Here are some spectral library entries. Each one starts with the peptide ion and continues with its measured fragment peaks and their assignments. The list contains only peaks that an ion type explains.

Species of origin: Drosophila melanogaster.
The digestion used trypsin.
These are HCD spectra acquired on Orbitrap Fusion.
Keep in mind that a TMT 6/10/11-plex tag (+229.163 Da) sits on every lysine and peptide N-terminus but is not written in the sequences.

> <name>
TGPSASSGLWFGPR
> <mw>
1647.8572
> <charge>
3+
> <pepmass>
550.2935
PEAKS
120.081=19.4 immonium F
155.081=7.3 internal GP
159.091=76.4 immonium W
175.119=27.9 y1
230.170=48.9 intact tag
255.144=22.5 y2-NH3
272.170=12.5 y2
312.166=30.4 y3-NH3
329.192=54.0 y3
331.217=16.4 b1
388.238=74.5 b2
457.296=14.0 a3
459.234=19.6 y4-NH3
476.260=94.2 y4
544.328=20.1 a4
554.312=65.8 b4-H2O
572.323=80.1 b4
615.364=38.8 a5
625.350=10.7 b5-H2O
643.359=60.4 b5
645.312=7.5 y5-NH3
662.339=100.0 y5
712.381=20.8 b6-H2O
730.391=16.2 b6
775.422=16.2 y6
776.426=16.3 y6 isotope
817.423=12.7 b7
832.444=44.7 y7
846.451=18.2 a8
856.434=12.4 b8-H2O
874.445=58.0 b8
919.477=28.9 y8
920.480=31.8 y8 isotope
959.534=9.2 a9
987.528=19.2 b9
1006.507=14.8 y9
1007.511=18.4 y9 isotope
$$$$
Posterior probability: 0.99

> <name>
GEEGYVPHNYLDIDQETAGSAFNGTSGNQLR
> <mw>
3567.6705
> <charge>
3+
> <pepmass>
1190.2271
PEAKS
175.119=14.0 y1
207.123=10.2 internal PH-CO
230.169=12.8 intact tag
235.118=20.1 internal PH
250.118=2.8 internal NY-CO
252.109=2.4 internal HN
278.112=3.7 internal NY
349.160=11.9 internal PHN
512.223=4.3 internal PHNY
545.274=3.1 b3
549.774=13.2 b8++
584.285=2.2 b4-H2O
602.296=16.6 b4
606.794=20.6 b9++
625.307=2.5 internal PHNYL
674.357=7.2 y6
688.325=7.3 b10++
737.365=27.1 a5
740.334=13.3 internal PHNYLD
744.868=3.3 b11++
765.359=73.2 b5
793.869=2.3 b12-NH3++
794.372=3.3 b12-NH3++ isotope
802.381=15.4 b12++
832.426=10.3 y8
836.432=16.8 a6
846.418=2.8 b6-H2O
864.427=100.0 b6
946.465=4.1 y9
1070.541=3.1 a8
1093.531=7.6 y10
1098.537=3.9 b8
1164.570=9.1 y11
1212.586=2.5 b9
1251.603=2.6 y12
1252.603=3.7 y12 isotope
1308.626=16.0 y13
1379.659=10.9 y14
1480.708=17.0 y15
1609.749=3.5 y16
1852.836=3.2 y18
$$$$
Posterior probability: 0.99

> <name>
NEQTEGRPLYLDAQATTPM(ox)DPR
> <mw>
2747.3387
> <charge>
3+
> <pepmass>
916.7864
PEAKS
136.076=1.8 immonium Y
158.092=1.6 y1-NH3
175.119=15.7 y1
230.170=8.7 intact tag
254.161=2.8 y2-H2O
255.145=6.9 y2-NH3
272.171=100.0 y2
344.212=3.3 b1
360.122=3.8 internal PM(ox)D
445.260=1.7 a2
473.255=3.8 b2
522.766=1.9 b7++
562.779=1.8 b8-NH3++
601.313=2.7 b3
702.359=2.1 b4
765.909=1.4 b11++
823.421=12.6 b12++
823.923=14.1 b12++ isotope
831.402=4.0 b5
858.943=1.8 b13++
859.439=2.5 b13++ isotope
922.970=5.1 b14++
923.470=6.3 b14++ isotope
958.485=2.9 b15++
958.990=4.5 b15++ isotope
1000.006=1.6 b16-H2O++
1000.511=2.3 b16-H2O++ isotope
1009.015=2.5 b16++
1009.514=3.4 b16++ isotope
1027.500=4.6 b7-NH3
1039.517=1.9 y10-CH4SO
1051.028=3.3 b17-NH3++
1059.536=1.6 b17++
1060.033=3.2 b17++ isotope
1237.634=1.4 b9-NH3
1238.641=1.6 b9-NH3 isotope
$$$$
Posterior probability: 0.99